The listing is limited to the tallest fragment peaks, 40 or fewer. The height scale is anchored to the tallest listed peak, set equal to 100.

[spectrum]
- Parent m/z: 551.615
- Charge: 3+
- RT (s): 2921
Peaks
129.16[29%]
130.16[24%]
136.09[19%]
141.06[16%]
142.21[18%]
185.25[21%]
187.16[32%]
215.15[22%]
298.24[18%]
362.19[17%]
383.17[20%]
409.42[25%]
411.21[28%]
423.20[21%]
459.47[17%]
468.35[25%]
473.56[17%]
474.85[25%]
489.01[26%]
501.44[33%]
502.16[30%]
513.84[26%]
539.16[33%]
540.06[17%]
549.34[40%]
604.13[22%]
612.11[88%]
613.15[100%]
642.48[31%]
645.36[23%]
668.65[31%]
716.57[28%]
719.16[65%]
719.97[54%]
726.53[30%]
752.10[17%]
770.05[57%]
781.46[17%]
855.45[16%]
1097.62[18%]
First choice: LAQGWGGGAGWHLSQK
Confidence: secure
PTMs: none
Elemental formula: C75H109N23O20
Explained intensity: 36%
Cleavages seen: 6 of 15
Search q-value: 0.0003
Protein match: Cdp-glucose 4,6-dehydratase (rfbG, A0A2N9AX94)
Position in protein: 280-295
Organism: Methylorubrum extorquens
Fragment matches:
362.19	y3+
513.84	y15+++
539.16	b5-NH3+
549.34	y11++
612.11	y5+
613.15	b6+
642.48	y12++
770.05	y15++
855.45	y7+ or b10+
1097.62	y11+

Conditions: Material from Methylorubrum extorquens PA1 was analysed. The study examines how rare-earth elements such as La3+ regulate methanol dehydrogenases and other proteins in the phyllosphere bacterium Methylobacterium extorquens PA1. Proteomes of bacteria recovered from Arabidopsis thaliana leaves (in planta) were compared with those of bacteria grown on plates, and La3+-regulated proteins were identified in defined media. Protease: trypsin. The peptide ions were fragmented by HCD; the mass spectrometer was Orbitrap Fusion. MS2 resolution: low (0.5 m/z tolerance).